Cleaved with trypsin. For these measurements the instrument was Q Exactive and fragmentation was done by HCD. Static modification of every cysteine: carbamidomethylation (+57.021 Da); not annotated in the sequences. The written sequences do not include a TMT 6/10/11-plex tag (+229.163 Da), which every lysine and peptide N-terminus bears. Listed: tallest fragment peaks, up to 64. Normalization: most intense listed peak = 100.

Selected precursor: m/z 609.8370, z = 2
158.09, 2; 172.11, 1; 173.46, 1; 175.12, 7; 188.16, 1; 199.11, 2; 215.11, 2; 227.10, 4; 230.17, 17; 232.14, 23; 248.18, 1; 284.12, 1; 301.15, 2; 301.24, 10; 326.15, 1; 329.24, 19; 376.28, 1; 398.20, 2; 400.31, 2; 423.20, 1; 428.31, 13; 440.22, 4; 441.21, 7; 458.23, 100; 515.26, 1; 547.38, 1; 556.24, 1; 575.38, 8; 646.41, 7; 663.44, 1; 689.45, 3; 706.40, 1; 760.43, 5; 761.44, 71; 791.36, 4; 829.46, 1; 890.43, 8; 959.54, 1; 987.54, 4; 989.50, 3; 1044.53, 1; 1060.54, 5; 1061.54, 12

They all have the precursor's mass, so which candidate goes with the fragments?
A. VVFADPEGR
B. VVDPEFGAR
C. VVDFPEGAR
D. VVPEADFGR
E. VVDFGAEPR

The peptide is VVFADPEGR (A). Matched b and y ions by option: 11 for A, 5 for B, 5 for C, 7 for D and 5 for E.

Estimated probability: 99%
Peak identities: 175.12 y1, 232.14 y2, 458.23 y4, 791.36 y7, 890.43 y8, 329.24 b1, 428.31 b2, 575.38 b3, 646.41 b4, 761.44 b5, 987.54 b7, 158.09 y1-17, 215.11 y2-17, 440.22 y4-18, 441.21 y4-17, 556.24 y5-17, 301.24 a1, 400.31 a2, 547.38 a3, 959.54 a7, 199.11 int(PE-28), 227.10 int(PE), 284.12 int(ADP), 230.17 tag ion